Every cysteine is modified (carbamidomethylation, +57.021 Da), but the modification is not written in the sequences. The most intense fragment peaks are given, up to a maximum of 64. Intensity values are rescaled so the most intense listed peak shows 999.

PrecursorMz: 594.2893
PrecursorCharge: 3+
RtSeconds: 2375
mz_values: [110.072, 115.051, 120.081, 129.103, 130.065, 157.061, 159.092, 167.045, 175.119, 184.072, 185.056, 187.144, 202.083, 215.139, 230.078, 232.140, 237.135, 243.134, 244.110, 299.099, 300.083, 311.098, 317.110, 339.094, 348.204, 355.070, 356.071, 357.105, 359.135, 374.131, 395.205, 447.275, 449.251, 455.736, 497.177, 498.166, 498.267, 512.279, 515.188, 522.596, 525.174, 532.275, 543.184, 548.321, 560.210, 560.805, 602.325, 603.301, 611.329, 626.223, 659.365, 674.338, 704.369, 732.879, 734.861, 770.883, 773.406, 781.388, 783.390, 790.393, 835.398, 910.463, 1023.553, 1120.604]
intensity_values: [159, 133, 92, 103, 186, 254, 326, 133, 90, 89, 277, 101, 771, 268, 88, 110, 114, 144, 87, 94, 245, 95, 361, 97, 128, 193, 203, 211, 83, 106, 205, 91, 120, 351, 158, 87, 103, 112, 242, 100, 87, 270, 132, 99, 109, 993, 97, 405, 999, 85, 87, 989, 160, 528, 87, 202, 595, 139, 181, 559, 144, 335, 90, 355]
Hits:
- SNDGWTPLHVAAHYGR, probability 0.99
Modified residues: none | Molecular formula: C79H113N25O23 | Calculated monoisotopic mass: 1779.8441 Da | Precursor error: +1.1 ppm | Source protein: Ankyrin repeat and SOCS box protein 7 (ASB7, Q9H672) | Residues: 114-129 | Species: Homo sapiens | Observed mass: 1779.846 Da
What each peak is:
mz,ion
110.072,immonium H
159.092,immonium W
175.119,y1
184.072,b2-18
185.056,b2-17
202.083,b2
230.078,int. ND
232.140,y2
237.135,int. HV
244.110,int. GW
299.099,b3-18
300.083,b3-17
317.110,b3
348.204,int. PLH
357.105,b4-17
359.135,int. DGW
374.131,b4
395.205,y3
447.275,int. PLHV
449.251,int. TPLH
455.736,y8^2+
512.279,y9^2+
543.184,b5-17
560.210,b5
560.805,y10^2+
602.325,y11-18^2+
603.301,y5
611.329,y11^2+
674.338,y6
704.369,y12^2+
732.879,y13^2+
773.406,y7
781.388,y14-18^2+
790.393,y14^2+
910.463,y8
1023.553,y9
1120.604,y10

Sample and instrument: Sample from Homo sapiens. Peptides were produced with trypsin as the protease. Frag. method: HCD.